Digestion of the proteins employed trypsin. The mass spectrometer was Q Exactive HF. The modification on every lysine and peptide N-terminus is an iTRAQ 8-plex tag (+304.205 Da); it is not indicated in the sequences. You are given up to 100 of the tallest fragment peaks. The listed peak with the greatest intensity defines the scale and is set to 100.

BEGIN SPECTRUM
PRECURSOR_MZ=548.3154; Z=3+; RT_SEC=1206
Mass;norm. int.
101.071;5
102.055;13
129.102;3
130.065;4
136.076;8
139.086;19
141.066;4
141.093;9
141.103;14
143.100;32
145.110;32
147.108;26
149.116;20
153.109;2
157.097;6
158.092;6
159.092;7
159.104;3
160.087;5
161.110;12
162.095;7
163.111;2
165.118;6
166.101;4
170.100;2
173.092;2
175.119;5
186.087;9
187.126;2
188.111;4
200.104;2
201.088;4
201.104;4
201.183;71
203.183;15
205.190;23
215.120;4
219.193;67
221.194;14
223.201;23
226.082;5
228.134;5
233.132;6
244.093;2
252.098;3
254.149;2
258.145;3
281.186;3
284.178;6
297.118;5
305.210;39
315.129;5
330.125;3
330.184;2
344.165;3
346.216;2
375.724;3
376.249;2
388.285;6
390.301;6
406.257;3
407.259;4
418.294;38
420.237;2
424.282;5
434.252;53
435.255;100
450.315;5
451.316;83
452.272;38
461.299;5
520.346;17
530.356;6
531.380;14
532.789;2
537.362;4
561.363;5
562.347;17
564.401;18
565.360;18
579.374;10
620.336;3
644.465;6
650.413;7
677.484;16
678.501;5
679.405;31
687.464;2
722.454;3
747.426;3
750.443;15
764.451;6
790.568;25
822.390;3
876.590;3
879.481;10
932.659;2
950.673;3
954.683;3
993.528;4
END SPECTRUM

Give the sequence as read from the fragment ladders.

The precursor's neutral mass is 1641.924 Da, given m/z 548.3154 and charge 3+.

y ladder as read from the C-terminus, with water plus a proton (19.018) as the base:
y1 451.316: +432.298 = K(+304.21)
y2 579.374: +128.058 = Q
y3 650.413: +71.039 = A
y4 764.451: +114.038 = N
MH+ - last y ion: 878.48 = a gap that this step does not resolve

b ions: N-terminus first, starting mass one proton (1.007):
b2 565.360: +564.353 = tentatively F + L/I, after taking off the terminal +304.21, order unknown
b3 679.405: +114.045 = N
b4 750.443: +71.038 = A
b5 879.481: +129.038 = E
b6 993.528: +114.047 = N
From the final b ion to the full peptide (MH+, water subtracted): 631.39 = a gap that this step does not resolve

That gives [564.353]NAENAQK; these steps do not settle the rest.

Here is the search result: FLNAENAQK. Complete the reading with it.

564.353 = [+304.2054]-FL (calculated 564.358)
Its calculated mass is 1641.930 Da, and the precursor gives 1641.924.

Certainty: 0.99
Assigned peaks:
- 101.071: imm. Q
- 102.055: imm. E
- 305.210: whole tag
- 424.282: a1
- 451.316: y1
- 537.362: a2
- 561.363: y2-18
- 562.347: y2-17
- 565.360: b2
- 579.374: y2
- 650.413: y3
- 679.405: b3
- 747.426: y4-17
- 750.443: b4
- 764.451: y4
- 879.481: b5
- 993.528: b6